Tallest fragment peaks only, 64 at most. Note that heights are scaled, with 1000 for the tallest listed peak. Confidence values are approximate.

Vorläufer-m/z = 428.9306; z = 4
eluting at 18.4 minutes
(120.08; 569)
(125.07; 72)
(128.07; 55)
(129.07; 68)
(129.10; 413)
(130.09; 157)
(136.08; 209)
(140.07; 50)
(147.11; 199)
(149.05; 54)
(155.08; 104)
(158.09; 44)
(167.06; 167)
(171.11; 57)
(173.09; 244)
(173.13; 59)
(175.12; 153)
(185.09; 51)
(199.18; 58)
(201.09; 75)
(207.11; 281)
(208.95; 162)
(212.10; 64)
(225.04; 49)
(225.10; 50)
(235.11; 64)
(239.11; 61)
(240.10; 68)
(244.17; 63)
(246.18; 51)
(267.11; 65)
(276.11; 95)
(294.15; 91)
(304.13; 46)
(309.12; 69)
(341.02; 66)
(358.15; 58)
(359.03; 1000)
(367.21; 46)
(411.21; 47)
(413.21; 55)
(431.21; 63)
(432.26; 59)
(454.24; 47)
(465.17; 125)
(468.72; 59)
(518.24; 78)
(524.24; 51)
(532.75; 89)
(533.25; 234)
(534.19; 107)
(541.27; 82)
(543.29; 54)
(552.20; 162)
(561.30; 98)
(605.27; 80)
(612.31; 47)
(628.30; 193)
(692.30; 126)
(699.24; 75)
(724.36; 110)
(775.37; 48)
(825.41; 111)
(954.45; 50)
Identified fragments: 147.11 [y1], 294.15 [y2], 431.21 [y3], 518.24 [y4], 605.27 [y5], 692.30 [y6], 129.10 [y1-H2O], 130.09 [y1-NH3], 367.21 [y3-CH4SO], 454.24 [y4-CH4SO], 541.27 [y5-CH4SO], 628.30 [y6-CH4SO], 775.37 [y7-CH4SO], 212.10 [b2-H2O], 465.17 [b4-NH3], 552.20 [b5-NH3], 276.11 [b5-H2O 2+], 699.24 [b6-NH3], 120.08 [immonium F]
Peptide: QTHDSM[+15.9949]ASFSSSHM[+15.9949]K (90%)
Elemental formula: C68H105N21O27S2
Monoisotopic mass: 1711.6930 Da
Cleavages seen: 6 of 14
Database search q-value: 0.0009
Organism: Saccharomyces cerevisiae
Order not shown by the fragments: Q1-F9

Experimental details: The sample analysed here came from Saccharomyces cerevisiae. Peptides analysed by nano-LC-MS/MS with HCD on an Orbitrap (Q Exactive). The digestion used trypsin. Spectra from Q Exactive HF.